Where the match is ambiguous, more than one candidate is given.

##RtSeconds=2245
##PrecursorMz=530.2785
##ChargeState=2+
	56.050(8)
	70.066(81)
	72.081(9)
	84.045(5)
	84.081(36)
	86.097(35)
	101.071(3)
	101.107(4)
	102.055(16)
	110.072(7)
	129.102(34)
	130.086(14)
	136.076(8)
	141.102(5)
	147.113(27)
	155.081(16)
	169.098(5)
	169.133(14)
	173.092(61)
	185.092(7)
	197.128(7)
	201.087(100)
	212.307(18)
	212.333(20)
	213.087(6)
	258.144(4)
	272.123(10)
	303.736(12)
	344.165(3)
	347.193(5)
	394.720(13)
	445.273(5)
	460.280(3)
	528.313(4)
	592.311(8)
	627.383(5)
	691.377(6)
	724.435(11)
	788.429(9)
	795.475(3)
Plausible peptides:
- AEAPVM[Oxidation]NALK [99%]
Modified residues: oxidation on M6 | Elemental formula: C45H78N12O15S | Calculated mass: 1058.5430 Da | Intensity explained: 82% | Cleavages seen: 6 of 9 | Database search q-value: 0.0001 | Protein match: Chaperone protein DnaK (dnaK, A0ABN9YJH5) | Organism: Fructobacillus tropaeoli | Neutral mass: 1058.542 Da | Order not shown by the fragments: A1-E2, N7-L9
Marked peaks: b2 = 201.087; imm P = 70.066; a2 = 173.092; imm K-17 = 84.081; imm L/I = 86.097; y1-18 = 129.102; y1 = 147.113; imm E = 102.055; int. PV-28 = 169.133; y1-17 = 130.086; y7(2+) = 394.720; y7-64 = 724.435; b3 = 272.123; imm V = 72.081; y7 = 788.429; y5 = 592.311; int. PV = 197.128; y6 = 691.377; int. AP = 169.098; y4 = 445.273; imm E-18 = 84.045; y6-64 = 627.383; int. AP-28 = 141.102; y5-64 = 528.313; imm K = 101.107; y8-64 = 795.475; int. PVM[Oxidation] = 344.165

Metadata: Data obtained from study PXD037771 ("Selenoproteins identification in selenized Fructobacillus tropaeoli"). Organism(s): Fructobacillus tropaeoli. Proteins were subjected to digestion with trypsin. The spectra come from Q Exactive HF, and fragmentation was by HCD.